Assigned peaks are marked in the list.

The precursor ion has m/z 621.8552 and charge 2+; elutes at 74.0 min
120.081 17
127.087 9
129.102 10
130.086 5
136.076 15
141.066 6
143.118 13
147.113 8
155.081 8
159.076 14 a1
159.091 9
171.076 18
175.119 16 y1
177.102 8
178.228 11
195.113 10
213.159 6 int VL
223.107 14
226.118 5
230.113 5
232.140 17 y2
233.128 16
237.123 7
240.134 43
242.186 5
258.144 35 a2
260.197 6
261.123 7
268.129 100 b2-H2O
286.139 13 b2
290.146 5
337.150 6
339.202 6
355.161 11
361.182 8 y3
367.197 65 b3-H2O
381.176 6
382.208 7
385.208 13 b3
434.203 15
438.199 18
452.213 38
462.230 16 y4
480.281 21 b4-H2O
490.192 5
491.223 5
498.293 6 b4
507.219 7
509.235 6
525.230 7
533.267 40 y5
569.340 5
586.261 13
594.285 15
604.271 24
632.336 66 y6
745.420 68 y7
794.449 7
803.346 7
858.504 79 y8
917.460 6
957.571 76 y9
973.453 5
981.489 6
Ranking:
  E(cam)VVLLVATEGR (25%)
  (cam)-EVVLLVATEGR (20%)
  other (55%)
These differ only in where the modification sits.
Observed mass: 1241.696 Da

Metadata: In terms of species, the sample is from Homo sapiens. Disc explants cultured 7 days in hypoxia with Arg6/Lys4 SILAC medium; pulverised, GuHCl extraction, ethanol precipitation, TCEP/iodoacetamide, Trypsin/LysC digestion; nanoLC C18 50 cm, Orbitrap Fusion Lumos positive DDA HCD. The enzyme used for digestion was trypsin. Instrument: Orbitrap Fusion Lumos; fragmentation: HCD.